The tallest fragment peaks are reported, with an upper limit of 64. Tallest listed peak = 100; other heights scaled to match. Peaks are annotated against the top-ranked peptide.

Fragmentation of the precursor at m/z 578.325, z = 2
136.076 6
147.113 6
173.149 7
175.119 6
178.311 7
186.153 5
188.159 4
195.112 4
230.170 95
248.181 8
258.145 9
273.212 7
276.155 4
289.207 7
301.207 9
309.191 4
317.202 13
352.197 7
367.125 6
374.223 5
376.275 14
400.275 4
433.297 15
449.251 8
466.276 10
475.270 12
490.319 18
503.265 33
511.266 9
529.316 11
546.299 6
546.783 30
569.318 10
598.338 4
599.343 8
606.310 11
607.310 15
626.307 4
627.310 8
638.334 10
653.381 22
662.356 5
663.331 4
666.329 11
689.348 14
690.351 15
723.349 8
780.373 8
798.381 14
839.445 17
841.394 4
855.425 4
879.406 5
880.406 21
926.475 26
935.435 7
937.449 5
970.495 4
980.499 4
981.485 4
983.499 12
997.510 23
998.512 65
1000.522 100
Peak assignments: imm. Y at 136.076 | intact tag at 230.170 | a1 at 289.207 | b1 at 317.202 | b2 at 374.223 | y1 at 376.275 | y2 at 433.297 | a3 at 475.270 | y3 at 490.319 | b3 at 503.265 | precursor-H2O++ at 569.318 | a4 at 638.334 | y4 at 653.381 | b4 at 666.329 | b5 at 723.349 | b6 at 780.373 | y6 at 839.445
First choice: [TMT6plex]-SGEYGGK[TMT6plex]
Conf.: almost certain
Competing matches: none close
Modified residues: a TMT 6/10/11-plex tag on the N-terminus and a TMT 6/10/11-plex tag on K7
Chemical formula: C45[13C]8H84N10[15N]2O16
Explained intensity: 35%
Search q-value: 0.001
Species: Mus musculus
Observed mass: 1154.635 Da
Cleavage: one end was not made by the enzyme

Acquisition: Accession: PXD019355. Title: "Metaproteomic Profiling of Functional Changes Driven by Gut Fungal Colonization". The sample was taken from Mus musculus. Experimental condition: material: jejunal tissue. Proteolysis: trypsin. How were the spectra acquired? On Orbitrap Fusion Lumos, using HCD.